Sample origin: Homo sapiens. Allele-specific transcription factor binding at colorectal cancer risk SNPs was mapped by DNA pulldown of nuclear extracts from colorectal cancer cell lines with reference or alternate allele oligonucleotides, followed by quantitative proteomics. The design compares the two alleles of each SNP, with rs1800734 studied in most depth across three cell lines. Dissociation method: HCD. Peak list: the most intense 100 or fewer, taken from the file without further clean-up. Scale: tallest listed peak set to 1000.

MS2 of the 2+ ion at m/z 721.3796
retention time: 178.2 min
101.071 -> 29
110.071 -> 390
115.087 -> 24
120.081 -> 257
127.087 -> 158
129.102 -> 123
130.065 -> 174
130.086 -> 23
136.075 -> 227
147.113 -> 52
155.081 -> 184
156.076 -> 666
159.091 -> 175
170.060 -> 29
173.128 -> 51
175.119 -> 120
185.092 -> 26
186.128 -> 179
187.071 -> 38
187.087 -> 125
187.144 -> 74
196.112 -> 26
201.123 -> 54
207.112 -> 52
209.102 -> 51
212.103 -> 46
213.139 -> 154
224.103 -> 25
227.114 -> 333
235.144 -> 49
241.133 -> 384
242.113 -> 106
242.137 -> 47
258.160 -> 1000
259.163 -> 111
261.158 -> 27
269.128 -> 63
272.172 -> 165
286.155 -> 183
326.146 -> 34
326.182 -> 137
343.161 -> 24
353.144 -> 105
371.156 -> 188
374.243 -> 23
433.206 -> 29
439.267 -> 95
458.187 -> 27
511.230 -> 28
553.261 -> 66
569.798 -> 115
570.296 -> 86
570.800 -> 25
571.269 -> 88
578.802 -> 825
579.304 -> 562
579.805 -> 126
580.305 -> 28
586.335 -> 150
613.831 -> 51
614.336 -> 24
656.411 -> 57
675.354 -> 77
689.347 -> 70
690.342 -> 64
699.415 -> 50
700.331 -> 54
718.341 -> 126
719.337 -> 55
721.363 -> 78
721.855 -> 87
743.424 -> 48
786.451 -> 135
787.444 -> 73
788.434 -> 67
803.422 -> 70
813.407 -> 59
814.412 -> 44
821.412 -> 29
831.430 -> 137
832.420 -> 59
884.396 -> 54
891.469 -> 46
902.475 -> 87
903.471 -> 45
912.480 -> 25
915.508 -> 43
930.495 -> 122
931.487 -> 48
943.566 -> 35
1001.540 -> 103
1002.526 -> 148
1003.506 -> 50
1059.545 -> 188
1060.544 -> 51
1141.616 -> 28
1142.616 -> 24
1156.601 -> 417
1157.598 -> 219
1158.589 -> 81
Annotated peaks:
mz,ion
156.076,y1
227.114,y2
326.182,y3
439.267,y4
586.335,y5
699.415,y6
786.451,y7
1002.526,y9
1059.545,y10
1156.601,y11
578.802,y11++
286.155,b2
209.102,y2-H2O
569.798,y11-H2O++
258.160,a2
127.087,int PG-CO
155.081,int PG
173.128,int SL-CO
201.123,int SL
224.103,int PGS-H2O
242.113,int PGS
261.158,int LF
371.156,int PGSE
374.243,int LFL
458.187,int PGSES
571.269,int PGSESL
110.071,imm. H
120.081,imm. F
159.091,imm. W
259.163,a2 13C
570.296,y11-H2O++ 13C
570.800,y11-H2O++ 13C2
579.304,y11++ 13C
579.805,y11++ 13C2
580.305,y11++ 13C3
1060.544,y10 13C
1157.598,y11 13C
Proposed peptide: WVPGSESLFLVAH [firm, 99%]
Modified residues: none; Chemical formula: C69H100N16O18; Backbone bonds with an ion: 10 of 12; From protein: WD repeat-containing protein 20 (WDR20, Q8TBZ3); Order not fixed by the main ion series: W1-V2, S5-E6